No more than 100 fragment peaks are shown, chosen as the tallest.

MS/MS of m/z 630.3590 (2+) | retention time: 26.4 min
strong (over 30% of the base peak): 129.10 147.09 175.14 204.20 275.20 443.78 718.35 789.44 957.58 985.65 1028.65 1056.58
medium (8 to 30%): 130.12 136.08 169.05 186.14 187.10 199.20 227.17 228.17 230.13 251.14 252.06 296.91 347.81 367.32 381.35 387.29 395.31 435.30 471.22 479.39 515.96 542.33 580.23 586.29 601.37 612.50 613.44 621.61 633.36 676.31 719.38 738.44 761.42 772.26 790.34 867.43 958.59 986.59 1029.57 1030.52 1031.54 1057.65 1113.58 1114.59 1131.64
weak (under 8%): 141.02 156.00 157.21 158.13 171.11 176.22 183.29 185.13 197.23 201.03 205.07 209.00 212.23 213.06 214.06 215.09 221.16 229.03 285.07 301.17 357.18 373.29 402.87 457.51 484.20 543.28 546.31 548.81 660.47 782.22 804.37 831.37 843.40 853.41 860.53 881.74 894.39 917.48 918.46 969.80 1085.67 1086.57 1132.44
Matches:
- IIYRGDAPVAGK | high, 99%
Mods: none
Theoretical neutral mass: 1258.7034 Da
Cleavages seen: 8 of 11
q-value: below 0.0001
Taxon: Mycolicibacterium smegmatis
Residues the ladder does not order: Y3-R4, G5-D6
Annotation: y1 147.09, y2 204.20, y3 275.20, y5 471.22, y6 542.33, b2 227.17, b4 546.31, b6 718.35, b7 789.44, b8++ 443.78, b9 985.65, b10 1056.58, b11 1113.58, y1-H2O 129.10, y2-H2O 186.14, y4-NH3 357.18, y9-NH3 853.41, b5-NH3 586.29, a2 199.20, a7 761.42, precursor-H2O++ 621.61, immonium Y 136.08, b6 M+1 719.38, b7 M+1 790.34, b9 M+1 986.59, b10 M+1 1057.65, b11 M+1 1114.59

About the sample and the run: Species of origin: Mycolicibacterium smegmatis. Recorded for this sample: material: whole cells; medium: Middlebrook 7H9; time: mid-exponential phase (OD600 0.8); genotype: nagA deletion mutant. The proteins underwent trypsin digestion. Measurements were performed with Orbitrap Fusion as the instrument. Fragment m/z values are accurate only to about 0.5.